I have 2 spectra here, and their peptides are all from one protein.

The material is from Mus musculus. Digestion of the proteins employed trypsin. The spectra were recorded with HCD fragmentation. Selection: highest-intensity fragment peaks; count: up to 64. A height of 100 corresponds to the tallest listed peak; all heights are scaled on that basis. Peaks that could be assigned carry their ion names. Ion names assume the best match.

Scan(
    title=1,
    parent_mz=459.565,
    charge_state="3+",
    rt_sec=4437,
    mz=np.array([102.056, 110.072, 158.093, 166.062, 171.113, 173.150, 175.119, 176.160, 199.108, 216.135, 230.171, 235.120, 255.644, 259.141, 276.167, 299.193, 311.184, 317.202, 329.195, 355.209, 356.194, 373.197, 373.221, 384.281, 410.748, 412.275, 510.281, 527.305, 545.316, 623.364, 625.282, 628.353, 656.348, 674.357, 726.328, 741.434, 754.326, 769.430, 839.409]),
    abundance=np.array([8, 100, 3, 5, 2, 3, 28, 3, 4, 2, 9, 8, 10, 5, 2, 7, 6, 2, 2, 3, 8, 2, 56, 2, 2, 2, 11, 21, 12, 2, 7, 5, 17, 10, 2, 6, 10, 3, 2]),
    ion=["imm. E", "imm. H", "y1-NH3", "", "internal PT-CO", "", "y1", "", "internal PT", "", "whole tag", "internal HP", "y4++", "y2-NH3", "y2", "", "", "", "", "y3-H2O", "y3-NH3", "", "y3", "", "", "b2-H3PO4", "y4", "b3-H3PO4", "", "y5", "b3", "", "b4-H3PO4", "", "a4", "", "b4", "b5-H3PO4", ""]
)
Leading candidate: (tmt)-S(ph)LDEIHPTR 99%

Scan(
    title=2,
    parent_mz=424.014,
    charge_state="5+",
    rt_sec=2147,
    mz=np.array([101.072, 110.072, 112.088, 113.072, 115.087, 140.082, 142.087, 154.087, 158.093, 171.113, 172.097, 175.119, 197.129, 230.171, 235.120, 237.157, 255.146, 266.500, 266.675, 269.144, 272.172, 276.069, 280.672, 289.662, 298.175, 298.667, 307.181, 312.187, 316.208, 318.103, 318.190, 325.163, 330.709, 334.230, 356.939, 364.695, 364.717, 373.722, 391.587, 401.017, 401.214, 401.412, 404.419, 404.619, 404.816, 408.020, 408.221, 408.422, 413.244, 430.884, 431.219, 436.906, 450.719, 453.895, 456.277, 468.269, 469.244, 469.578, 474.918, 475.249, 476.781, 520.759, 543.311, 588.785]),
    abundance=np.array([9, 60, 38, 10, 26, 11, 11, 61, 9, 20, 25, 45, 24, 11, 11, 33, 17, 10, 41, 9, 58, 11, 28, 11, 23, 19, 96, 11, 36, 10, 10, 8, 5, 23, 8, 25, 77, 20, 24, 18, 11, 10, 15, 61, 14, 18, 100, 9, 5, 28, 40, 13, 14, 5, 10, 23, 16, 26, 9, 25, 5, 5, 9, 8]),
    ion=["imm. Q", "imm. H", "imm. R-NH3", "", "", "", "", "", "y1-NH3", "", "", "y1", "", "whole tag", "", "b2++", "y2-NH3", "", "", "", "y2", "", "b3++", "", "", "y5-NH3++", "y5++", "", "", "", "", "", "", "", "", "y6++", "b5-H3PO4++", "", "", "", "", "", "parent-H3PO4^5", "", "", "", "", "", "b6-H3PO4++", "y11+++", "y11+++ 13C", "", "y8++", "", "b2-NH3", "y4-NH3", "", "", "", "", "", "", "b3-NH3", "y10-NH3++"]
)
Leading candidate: (tmt)-SRSVS(ph)PHRGDDQGRPR 95%

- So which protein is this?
  Regulating synaptic membrane exocytosis protein 1 (Rims1, Q99NE5).

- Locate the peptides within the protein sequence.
  SRSVSPHRGDDQGRPR (786-801), SLDEIHPTR (812-820).

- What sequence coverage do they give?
  Coverage by residue: 25 of 1463 (2%).